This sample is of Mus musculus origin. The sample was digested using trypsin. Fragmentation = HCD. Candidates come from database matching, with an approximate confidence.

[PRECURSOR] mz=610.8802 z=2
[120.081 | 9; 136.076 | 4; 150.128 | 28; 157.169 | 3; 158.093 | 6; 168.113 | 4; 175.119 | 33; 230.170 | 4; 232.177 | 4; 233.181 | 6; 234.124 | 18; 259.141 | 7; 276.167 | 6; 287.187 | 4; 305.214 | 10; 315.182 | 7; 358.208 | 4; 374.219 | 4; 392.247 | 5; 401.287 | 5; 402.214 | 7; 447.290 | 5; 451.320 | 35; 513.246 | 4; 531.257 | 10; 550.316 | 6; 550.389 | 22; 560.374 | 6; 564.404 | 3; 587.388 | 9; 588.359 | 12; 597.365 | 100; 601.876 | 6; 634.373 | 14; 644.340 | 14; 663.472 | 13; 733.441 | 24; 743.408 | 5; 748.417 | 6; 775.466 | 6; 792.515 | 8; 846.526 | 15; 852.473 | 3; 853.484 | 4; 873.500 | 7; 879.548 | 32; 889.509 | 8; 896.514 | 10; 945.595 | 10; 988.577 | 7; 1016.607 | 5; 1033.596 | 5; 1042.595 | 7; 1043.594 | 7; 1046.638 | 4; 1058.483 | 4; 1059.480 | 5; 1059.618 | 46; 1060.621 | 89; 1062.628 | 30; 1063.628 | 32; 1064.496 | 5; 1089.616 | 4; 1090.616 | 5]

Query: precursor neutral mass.
Multiplying (m/z − 1.00728) by 2 gives a neutral mass of 1219.746 Da.

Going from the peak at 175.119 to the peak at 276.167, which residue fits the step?
The gap comes to 101.048. The residue that fits is threonine (T), residue mass 101.048.

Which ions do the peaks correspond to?
158.093 (y1-NH3+), 175.119 (y1+), 259.141 (y2-NH3+), 276.167 (y2+), 305.214 (whole tag), 358.208 (y3-NH3+), 392.247 (b1+), 587.388 (y5+), 601.876 (parent-H2O++), 634.373 (b3+), 733.441 (b4+), 846.526 (b5+), 945.595 (b6+), 1046.638 (b7+)

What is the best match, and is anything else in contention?
(tmtpro)-SLEVLVTR (prob. 99%)

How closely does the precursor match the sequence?
Error -0.2 ppm vs. calculated m/z 610.8803.

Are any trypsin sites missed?
No site was missed.

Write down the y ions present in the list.
y1, y2 and y5.

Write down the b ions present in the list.
b1, b3, b4, b5, b6 and b7.